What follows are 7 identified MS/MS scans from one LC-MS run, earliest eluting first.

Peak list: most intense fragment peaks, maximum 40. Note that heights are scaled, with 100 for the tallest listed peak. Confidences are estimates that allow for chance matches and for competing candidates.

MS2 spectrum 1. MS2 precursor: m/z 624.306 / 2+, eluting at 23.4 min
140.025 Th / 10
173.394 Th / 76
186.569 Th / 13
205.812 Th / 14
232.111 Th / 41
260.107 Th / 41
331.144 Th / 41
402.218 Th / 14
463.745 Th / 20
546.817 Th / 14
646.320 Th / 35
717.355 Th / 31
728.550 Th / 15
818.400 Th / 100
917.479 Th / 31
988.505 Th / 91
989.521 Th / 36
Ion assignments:
m/z 646.320: y6
m/z 717.355: y7
m/z 818.400: y8
m/z 917.479: y9
m/z 988.505: y10
m/z 260.107: b2
m/z 331.144: b3
m/z 232.111: a2
ID: C(+57.02)VAVTAGGELDR
Certainty: high
Monoisotopic mass: 1246.5976 Da; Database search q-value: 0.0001; Protein match: Bifunctional phosphoglucose/phosphomannose isomerase (FEAC_12120, A0A0D8FVD4); Organism: Ferrimicrobium acidiphilum; Precursor neutral mass: 1246.597 Da

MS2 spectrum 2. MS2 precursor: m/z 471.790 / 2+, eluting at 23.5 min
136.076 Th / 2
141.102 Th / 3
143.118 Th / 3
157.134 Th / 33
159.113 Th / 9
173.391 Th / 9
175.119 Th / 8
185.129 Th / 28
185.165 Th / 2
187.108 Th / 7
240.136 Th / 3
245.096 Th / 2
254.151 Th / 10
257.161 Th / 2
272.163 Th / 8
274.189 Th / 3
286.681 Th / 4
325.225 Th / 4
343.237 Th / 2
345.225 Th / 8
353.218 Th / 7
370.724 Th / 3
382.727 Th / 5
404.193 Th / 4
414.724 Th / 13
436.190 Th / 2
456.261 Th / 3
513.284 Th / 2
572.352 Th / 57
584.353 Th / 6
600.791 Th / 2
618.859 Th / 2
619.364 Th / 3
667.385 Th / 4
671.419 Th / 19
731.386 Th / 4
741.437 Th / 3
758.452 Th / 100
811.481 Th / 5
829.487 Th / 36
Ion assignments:
m/z 175.119: y1
m/z 274.189: y2
m/z 345.225: y3
m/z 572.352: y5
m/z 286.681: y5^2
m/z 671.419: y6
m/z 758.452: y7
m/z 829.487: y8
m/z 185.129: b2
m/z 272.163: b3
m/z 257.161: y2-17
m/z 456.261: y4-17
m/z 741.437: y7-17
m/z 370.724: y7-18^2
m/z 811.481: y8-18
m/z 254.151: b3-18
m/z 353.218: b4-18
m/z 157.134: a2
m/z 159.113: int SV-28
m/z 187.108: int SV
ID: LASVVQAVR
Certainty: very high
Monoisotopic mass: 941.5658 Da; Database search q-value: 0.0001; Protein match: Uncharacterized protein (FEAC_17130, A0A0D8FTN6); Organism: Ferrimicrobium acidiphilum; Precursor neutral mass: 941.565 Da

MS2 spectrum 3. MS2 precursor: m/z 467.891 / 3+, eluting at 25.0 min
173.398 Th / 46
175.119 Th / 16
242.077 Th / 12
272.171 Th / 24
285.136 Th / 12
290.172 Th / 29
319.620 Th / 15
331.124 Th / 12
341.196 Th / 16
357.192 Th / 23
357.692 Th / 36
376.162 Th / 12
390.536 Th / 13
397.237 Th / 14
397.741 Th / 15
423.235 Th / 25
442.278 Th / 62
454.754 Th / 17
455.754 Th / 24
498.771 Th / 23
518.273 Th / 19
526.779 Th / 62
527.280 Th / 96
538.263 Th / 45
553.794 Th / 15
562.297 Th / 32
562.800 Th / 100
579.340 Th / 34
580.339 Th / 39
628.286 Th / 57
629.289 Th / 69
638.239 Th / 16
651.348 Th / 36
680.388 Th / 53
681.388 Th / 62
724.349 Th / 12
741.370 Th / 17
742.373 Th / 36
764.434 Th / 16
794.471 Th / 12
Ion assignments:
m/z 175.119: y1
m/z 423.235: y3
m/z 538.263: y4
m/z 651.348: y5
m/z 764.434: y6
m/z 638.239: b5
m/z 319.620: b5^2
m/z 376.162: b6^2
ID: M(+15.99)HSHELLDFTR
Certainty: high
Monoisotopic mass: 1400.6507 Da; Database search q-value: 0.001; Protein match: 1,2-epoxyphenylacetyl-CoA isomerase (paaG2, A0A0D8FQ71); Organism: Ferrimicrobium acidiphilum; Precursor neutral mass: 1400.651 Da
Likely interfering peptide: TFHQGGIAGSDITHGLPR (4+, m/z 466.74): y2 272.171, y4 442.278, y5 579.340, b6 628.286, y6 680.388, b7 741.370

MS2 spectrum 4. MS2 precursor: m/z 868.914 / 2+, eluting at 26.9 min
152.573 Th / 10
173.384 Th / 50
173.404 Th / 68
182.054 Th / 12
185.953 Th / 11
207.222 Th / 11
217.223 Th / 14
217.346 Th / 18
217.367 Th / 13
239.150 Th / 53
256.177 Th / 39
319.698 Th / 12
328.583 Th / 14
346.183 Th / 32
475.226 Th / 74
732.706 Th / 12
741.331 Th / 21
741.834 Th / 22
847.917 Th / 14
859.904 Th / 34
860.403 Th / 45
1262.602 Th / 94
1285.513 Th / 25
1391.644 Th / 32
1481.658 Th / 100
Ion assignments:
m/z 346.183: y3
m/z 475.226: y4
m/z 1481.658: y13
m/z 741.331: y13^2
m/z 256.177: b2
m/z 1262.602: b11
m/z 1391.644: b12
m/z 239.150: b2-17
m/z 859.904: precursor-18^2
m/z 860.403: precursor-17^2
m/z 741.834: y13^2 isotope
ID: VRPVAC(+57.02)FVMSDENGR
Certainty: high
Monoisotopic mass: 1735.8134 Da; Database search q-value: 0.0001; Protein match: Inorganic pyrophosphatase (ppa, A0A0D8FST2); Organism: Ferrimicrobium acidiphilum; Precursor neutral mass: 1735.813 Da

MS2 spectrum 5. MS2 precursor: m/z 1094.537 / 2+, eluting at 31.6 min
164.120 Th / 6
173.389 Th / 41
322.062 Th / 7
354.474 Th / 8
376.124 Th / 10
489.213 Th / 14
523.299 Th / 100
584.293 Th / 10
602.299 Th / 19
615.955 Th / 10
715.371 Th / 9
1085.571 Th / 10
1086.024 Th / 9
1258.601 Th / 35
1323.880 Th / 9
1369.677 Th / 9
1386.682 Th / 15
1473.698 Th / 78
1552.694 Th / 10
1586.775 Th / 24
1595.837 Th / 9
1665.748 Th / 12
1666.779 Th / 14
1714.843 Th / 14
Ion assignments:
m/z 523.299: y5
m/z 1258.601: y11
m/z 1386.682: y12
m/z 1473.698: y13
m/z 1586.775: y14
m/z 1714.843: y16
m/z 602.299: b6
m/z 715.371: b7
m/z 1552.694: b14
m/z 1665.748: b15
m/z 584.293: b6-18
m/z 1086.024: precursor-17^2
ID: ILSC(+57.02)GAISQYNDTELPPGPR
Certainty: high
Monoisotopic mass: 2187.0630 Da; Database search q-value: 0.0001; Protein match: Putative NADP-dependent oxidoreductase YfmJ (yfmJ, A0A0D8FYT8); Organism: Ferrimicrobium acidiphilum; Precursor neutral mass: 2187.059 Da

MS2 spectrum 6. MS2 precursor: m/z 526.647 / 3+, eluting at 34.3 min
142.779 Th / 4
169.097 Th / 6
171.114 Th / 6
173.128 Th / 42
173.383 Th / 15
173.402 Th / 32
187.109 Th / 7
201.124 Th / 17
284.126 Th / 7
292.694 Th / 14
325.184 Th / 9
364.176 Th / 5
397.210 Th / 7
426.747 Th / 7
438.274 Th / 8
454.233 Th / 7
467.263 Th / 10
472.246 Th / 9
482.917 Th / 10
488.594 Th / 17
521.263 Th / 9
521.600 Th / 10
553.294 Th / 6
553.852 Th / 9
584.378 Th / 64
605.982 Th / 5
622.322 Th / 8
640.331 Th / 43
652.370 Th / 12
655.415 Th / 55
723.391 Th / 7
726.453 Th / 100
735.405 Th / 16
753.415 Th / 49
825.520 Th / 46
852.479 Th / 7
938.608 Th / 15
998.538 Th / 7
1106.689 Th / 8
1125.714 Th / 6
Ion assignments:
m/z 584.378: y5
m/z 292.694: y5^2
m/z 655.415: y6
m/z 726.453: y7
m/z 825.520: y8
m/z 938.608: y9
m/z 1106.689: y11
m/z 553.852: y11^2
m/z 201.124: b2
m/z 472.246: b5
m/z 640.331: b7
m/z 753.415: b8
m/z 852.479: b9
m/z 454.233: b5-18
m/z 622.322: b7-18
m/z 735.405: b8-18
m/z 173.128: a2
m/z 169.097: int PA
m/z 171.114: int VA
m/z 284.126: int DPA
m/z 397.210: int DPAL
m/z 438.274: int PQVI
ID: TVGVDPALVAAPQVIK
Certainty: high
Monoisotopic mass: 1576.9188 Da; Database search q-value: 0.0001; Protein match: DUF929 domain-containing protein (FEAC_12650, A0A0D8FV04); Organism: Ferrimicrobium acidiphilum; Precursor neutral mass: 1576.919 Da

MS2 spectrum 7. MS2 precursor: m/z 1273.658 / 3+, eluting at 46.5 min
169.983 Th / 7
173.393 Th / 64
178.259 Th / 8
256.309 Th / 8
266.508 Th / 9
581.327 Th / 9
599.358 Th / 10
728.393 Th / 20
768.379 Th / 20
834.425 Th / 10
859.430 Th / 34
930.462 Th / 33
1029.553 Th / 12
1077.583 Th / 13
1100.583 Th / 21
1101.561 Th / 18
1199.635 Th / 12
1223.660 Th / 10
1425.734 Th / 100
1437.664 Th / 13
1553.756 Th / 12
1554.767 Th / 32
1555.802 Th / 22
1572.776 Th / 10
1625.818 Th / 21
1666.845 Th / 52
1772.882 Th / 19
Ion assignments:
m/z 859.430: y8
m/z 930.462: y9
m/z 1100.583: y11
m/z 1199.635: y12
m/z 1425.734: y14
m/z 1554.767: y15
m/z 1625.818: y16
m/z 1772.882: y17
m/z 1553.756: b17
m/z 1666.845: b18
m/z 1437.664: b16-17
m/z 599.358: int PAVIFA
ID: VAAEVAAGQQAGNDATVIPAVIFAEPEVAVAGLGEQEAR
Certainty: high
Monoisotopic mass: 3817.9486 Da; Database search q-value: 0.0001; Protein match: Dihydrolipoyl dehydrogenase (pdhD1, A0A0D8FUU0); Organism: Ferrimicrobium acidiphilum; Precursor neutral mass: 3817.952 Da

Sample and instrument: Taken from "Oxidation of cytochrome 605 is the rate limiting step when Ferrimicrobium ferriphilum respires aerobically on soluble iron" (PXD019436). This sample is of Ferrimicrobium acidiphilum DSM 19497 origin. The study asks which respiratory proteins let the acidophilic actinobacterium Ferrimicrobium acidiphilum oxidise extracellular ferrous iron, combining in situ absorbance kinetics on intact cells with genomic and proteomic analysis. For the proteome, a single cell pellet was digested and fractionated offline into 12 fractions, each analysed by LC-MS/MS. Recorded for this sample: run type: fraction series; strain: DSM 19497; material: cells; fraction: basic reverse phase fraction 10. The enzyme used for digestion was trypsin. The mass spectrometer used was Orbitrap Fusion, with HCD as the fragmentation method.